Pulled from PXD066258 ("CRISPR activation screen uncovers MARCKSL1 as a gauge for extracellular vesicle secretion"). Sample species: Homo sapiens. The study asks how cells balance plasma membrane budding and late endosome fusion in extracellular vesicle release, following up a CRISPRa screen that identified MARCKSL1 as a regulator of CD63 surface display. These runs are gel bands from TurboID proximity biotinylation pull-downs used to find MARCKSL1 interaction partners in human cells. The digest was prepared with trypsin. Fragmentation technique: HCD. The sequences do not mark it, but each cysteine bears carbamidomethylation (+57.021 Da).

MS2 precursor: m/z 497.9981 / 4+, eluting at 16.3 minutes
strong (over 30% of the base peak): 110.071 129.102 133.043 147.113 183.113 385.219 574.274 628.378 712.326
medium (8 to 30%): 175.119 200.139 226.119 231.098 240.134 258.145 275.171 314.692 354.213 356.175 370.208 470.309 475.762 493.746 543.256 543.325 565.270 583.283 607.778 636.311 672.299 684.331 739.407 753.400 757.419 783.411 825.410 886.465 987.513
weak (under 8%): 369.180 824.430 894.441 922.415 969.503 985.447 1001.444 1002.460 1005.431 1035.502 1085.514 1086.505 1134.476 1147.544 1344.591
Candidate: QVERSEICTEEPQKQK
ID confidence: good
Calculated mass: 1987.9633 Da | Error: -0.0 ppm | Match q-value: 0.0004 | Protein match: Biorientation of chromosomes in cell division protein 1-like 1 (BOD1L1, Q8NFC6) | Residues: 679-694 | Taxon: Homo sapiens | Observed mass: 1987.963 Da | Residues the ladder does not order: Q1-I7, P12-K14
Peaks accounted for: {"y1-H2O": 129.102, "y5": 628.378, "b6-NH3": 712.326, "VER internal": 385.219, "y9²⁺": 574.274, "imm. C(cam)": 133.043, "y1": 147.113, "y5²⁺": 314.692, "p-NH3⁴⁺": 493.746, "PQ internal": 226.119, "b7-NH3": 825.410, "b10-H2O²⁺": 607.778, "b5-NH3": 583.283, "y6-H2O²⁺": 370.208, "a2": 200.139, "y2-NH3": 258.145, "TE internal": 231.098, "b9-H2O²⁺": 543.256, "PQK internal": 354.213, "y8": 987.513, "b11-H2O²⁺": 672.299, "y6": 757.419, "y9-H2O²⁺": 565.270, "b6-H2O²⁺": 356.175, "y7": 886.465, "y2": 275.171, "y6-H2O": 739.407, "b7-H2O": 824.430, "b8-NH3": 985.447, "y9": 1147.544, "y8-H2O": 969.503, "b9-H2O": 1085.514, "b8": 1002.460}